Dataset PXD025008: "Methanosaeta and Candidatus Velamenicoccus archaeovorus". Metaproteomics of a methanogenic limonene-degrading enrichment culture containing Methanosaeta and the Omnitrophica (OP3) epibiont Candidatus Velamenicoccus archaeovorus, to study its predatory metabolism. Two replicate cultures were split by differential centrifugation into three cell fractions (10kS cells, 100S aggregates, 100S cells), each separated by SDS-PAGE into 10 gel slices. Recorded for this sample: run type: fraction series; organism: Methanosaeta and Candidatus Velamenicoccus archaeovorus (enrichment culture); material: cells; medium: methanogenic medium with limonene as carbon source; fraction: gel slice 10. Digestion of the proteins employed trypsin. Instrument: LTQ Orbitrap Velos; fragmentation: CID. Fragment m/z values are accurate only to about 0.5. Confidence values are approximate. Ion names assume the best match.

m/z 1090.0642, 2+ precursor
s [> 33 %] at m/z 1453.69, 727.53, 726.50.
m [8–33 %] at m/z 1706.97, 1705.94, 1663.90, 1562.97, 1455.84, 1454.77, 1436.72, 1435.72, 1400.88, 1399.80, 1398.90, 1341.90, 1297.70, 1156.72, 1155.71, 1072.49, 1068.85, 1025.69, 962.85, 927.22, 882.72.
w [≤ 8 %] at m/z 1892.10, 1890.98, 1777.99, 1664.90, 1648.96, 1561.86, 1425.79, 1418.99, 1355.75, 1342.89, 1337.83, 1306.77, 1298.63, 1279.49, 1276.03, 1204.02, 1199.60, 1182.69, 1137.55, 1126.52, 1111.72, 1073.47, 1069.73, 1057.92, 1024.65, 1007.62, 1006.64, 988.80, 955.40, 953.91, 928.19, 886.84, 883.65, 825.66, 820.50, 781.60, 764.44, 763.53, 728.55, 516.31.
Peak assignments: 516.31 y4, 726.50 y6 +PI, 825.66 y7 +V, 882.72 y8 +G, 1068.85 y10 +GE, 1155.71 y11 +S, 1341.90 y12 +W, 1398.90 y13 +G, 1561.86 y14 +Y, 1648.96 y15 +S, 1705.94 y16 +G, 927.22 y17++ +F, 962.85 y18++ +A, 1024.65 b10, 1111.72 b11 +S, 1297.70 b13 +GE, 1453.69 b15 +GV, 1663.90 b17 +PI, 763.53 b8-H2O, 820.50 b9-H2O, 1006.64 b10-H2O, 1435.72 b15-H2O, 1425.79 a15, 727.53 y6 isotope, 883.65 y8 isotope, 1069.73 y10 isotope, 1156.72 y11 isotope, 1298.63 b13 isotope, 1342.89 y12 isotope, 1399.80 y13 isotope, 1436.72 b15-H2O isotope, 1454.77 b15 isotope, 1562.97 y14 isotope, 1664.90 b17 isotope, 1706.97 y16 isotope
Likeliest peptide: VGVAFGSYGWSGEGVPILIDR (99%)
Formula: C101H151N25O29
Precursor mass error: +1.3 ppm
Intensity explained: 80%
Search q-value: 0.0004